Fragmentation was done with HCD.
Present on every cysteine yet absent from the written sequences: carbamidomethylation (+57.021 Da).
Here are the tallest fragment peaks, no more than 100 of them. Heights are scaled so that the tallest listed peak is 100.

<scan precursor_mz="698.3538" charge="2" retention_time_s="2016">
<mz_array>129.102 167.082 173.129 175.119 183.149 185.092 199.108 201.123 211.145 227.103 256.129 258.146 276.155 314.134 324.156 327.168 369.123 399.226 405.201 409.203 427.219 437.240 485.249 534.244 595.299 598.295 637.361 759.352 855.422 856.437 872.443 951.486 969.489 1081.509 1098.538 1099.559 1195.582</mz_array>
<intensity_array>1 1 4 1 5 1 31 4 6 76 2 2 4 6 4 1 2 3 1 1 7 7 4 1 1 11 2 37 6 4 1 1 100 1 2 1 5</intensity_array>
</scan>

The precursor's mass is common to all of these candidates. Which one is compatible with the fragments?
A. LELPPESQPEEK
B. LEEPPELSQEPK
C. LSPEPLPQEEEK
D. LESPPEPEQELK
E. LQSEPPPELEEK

Choice C (LSPEPLPQEEEK). Per candidate, the matched b and y ions number 2 for A, 0 for B, 13 for C, 4 for D and 2 for E.

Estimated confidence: 0.99
Peak labels: y8+ 969.49; internal PE 227.10; y6+ 759.35; internal PE-CO 199.11; y10++ 598.30; b4+ 427.22; internal PEPL 437.24; internal PL 211.15; y7-NH3+ 855.42; internal SPE 314.13; internal PL-CO 183.15; y10+ 1195.58; b2+ 201.12; y2+ 276.16; y8++ 485.25; a2+ 173.13; internal PEP 324.16; a4+ 399.23; b6+ 637.36; y9+ 1098.54; y2-H2O+ 258.15; b4-H2O+ 409.20; y9-NH3+ 1081.51; internal SP 185.09; y4+ 534.24; y7+ 872.44; y1-H2O+ 129.10; y8-H2O+ 951.49; internal SP-H2O 167.08; y3+ 405.20